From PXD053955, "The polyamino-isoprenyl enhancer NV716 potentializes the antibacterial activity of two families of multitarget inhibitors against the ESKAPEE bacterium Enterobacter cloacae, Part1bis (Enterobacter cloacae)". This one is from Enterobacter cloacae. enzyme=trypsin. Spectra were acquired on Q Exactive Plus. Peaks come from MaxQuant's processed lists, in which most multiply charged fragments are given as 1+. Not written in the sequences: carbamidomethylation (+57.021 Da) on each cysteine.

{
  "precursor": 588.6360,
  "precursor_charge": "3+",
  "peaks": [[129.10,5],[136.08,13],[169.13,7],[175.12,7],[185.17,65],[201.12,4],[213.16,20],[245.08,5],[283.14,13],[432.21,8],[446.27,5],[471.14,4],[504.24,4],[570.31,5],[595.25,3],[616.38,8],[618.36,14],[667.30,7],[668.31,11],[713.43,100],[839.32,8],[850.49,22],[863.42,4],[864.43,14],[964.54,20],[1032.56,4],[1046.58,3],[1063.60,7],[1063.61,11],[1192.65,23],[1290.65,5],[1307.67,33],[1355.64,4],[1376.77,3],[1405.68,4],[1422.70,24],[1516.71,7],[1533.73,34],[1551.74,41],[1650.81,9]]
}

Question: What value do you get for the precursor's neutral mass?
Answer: The calculation (m/z − 1.00728) × 3 returns 1762.886 Da.

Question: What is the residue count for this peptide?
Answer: It has 16 residues.

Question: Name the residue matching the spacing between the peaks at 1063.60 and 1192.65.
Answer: Subtraction gives 129.05, which matches the residue mass of glutamate (E) (129.04).

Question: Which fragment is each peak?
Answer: 175.12 (y1 +R), 446.27 (y4 +AIS), 616.38 (y6 +GL), 713.43 (y7 +P), 850.49 (y8 +H), 964.54 (y9 +N), 1063.60 (y10 +V), 1192.65 (y11 +E), 1307.67 (y12 +N[Deamidated]), 1422.70 (y13 +D), 1551.74 (y14 +E), 1650.81 (y15 +V), 213.16 (b2 +LV), 1046.58 (y10-NH3), 1290.65 (y12-NH3), 1405.68 (y13-NH3), 1533.73 (y14-H2O), 185.17 (a2), 201.12 (internal IS), 245.08 (internal ED)

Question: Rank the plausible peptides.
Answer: LVEDN[Deamidated]EVNHPGLAISR
Chance of being right: 0.95
Next best: n/a

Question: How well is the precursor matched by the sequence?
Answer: The calculated value is m/z 588.6356, and the resulting error is +0.7 ppm.

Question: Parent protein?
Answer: Gfo/Idh/MocA family oxidoreductase (HWQ14_08135, A0A7H8UCR8), residues 289 to 304; number of other genes with the same peptide: 2.

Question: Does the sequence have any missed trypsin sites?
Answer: Missed sites: 0.